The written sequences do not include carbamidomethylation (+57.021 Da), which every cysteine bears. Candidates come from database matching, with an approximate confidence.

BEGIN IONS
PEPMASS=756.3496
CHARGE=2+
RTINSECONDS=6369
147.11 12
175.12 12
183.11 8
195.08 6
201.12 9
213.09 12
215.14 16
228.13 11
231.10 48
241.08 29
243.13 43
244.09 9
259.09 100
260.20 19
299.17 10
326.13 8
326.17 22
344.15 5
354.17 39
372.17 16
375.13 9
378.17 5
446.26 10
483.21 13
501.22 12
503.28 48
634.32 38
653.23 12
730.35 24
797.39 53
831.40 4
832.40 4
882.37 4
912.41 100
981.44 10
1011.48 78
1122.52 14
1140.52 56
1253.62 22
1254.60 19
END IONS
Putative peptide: EEIEVDYMGGEIK - almost certain, 99%
Formula: C65H102N14O25S
Theoretical neutral mass: 1510.6861 Da
Mass error: -1.0 ppm
Matched intensity: 83%
Cleavages seen: 10 of 12
Protein: Beta sliding clamp (dnaN, Q6MRS0)
Residues: 306-318
Precursor neutral mass: 1510.685 Da
Residues whose order the peaks leave open: G10-E11
Peak labels:
| m/z | ion |
|---|---|
| 147.11 | y1 |
| 260.20 | y2 |
| 446.26 | y4 |
| 503.28 | y5 |
| 634.32 | y6 |
| 797.39 | y7 |
| 912.41 | y8 |
| 1011.48 | y9 |
| 1140.52 | y10 |
| 1253.62 | y11 |
| 259.09 | b2 |
| 372.17 | b3 |
| 501.22 | b4 |
| 1122.52 | y10-18 |
| 241.08 | b2-18 |
| 354.17 | b3-18 |
| 483.21 | b4-18 |
| 231.10 | a2 |
| 215.14 | internal-EI-28 |
| 243.13 | internal-EI |
| 244.09 | internal-GGE |
| 326.13 | internal-EVD-18 |
| 344.15 | internal-EVD |
| 375.13 | internal-MGGE |
| 378.17 | internal-VDY |

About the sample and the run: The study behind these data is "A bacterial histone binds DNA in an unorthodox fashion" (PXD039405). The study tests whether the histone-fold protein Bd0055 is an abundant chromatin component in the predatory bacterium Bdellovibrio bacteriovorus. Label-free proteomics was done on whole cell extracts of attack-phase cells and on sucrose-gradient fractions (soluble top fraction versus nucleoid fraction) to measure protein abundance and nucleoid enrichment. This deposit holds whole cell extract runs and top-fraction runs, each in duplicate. Sample conditions: organism: Bdellovibrio bacteriovorus; material: cells; extract: whole cell extract; method: Q Exactive, HCD, 120 min gradient. The sample was digested using trypsin. Fragment ions were generated by HCD.